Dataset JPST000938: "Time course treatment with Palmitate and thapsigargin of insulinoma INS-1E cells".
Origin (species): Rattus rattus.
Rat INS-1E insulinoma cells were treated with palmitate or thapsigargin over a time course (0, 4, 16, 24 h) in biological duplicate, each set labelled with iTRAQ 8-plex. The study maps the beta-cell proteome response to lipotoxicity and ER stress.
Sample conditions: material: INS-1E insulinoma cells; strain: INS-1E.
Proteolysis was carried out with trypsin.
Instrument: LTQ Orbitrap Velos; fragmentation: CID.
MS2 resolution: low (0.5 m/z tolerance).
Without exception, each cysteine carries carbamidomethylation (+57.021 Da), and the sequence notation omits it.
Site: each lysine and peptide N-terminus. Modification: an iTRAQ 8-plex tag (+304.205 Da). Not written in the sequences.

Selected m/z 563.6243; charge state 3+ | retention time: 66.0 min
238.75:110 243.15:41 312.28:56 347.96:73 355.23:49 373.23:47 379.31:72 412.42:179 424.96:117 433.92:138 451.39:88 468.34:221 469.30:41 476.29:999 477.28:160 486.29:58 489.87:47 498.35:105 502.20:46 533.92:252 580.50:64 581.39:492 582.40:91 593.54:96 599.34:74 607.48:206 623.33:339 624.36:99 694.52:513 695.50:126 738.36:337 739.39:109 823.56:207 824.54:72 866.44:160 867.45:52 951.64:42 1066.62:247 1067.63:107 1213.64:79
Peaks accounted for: 379.31 = y3+ +GM[+15.9949]R, 476.29 = y4+ +P, 238.75 = y4++, 623.33 = y5+ +F, 312.28 = y5++, 738.36 = y6+ +D, 866.44 = y7+ +Q, 433.92 = y7++, 498.35 = y8++ +E, 468.34 = b1+ +Y, 581.39 = b2+ +L, 694.52 = b3+ +L, 347.96 = b3++, 823.56 = b4+ +E, 412.42 = b4++, 951.64 = b5+ +Q, 1066.62 = b6+ +D, 533.92 = b6++, 1213.64 = b7+ +F, 607.48 = b7++, 424.96 = y7-H2O++, 469.30 = b1+ iso1, 477.28 = y4+ iso1, 582.40 = b2+ iso1, 624.36 = y5+ iso1, 695.50 = b3+ iso1, 739.39 = y6+ iso1, 824.54 = b4+ iso1, 867.45 = y7+ iso1, 1067.63 = b6+ iso1
Sequence: YLLEQDFPGM[+15.9949]R
How sure: 99%
Lower-ranked matches: none close
Modifications: oxidation on M10 | Elemental formula: C69[13C]7H117N18[15N]O22S | Share of listed intensity explained: 90% | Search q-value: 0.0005 | Precursor neutral mass: 1687.851 Da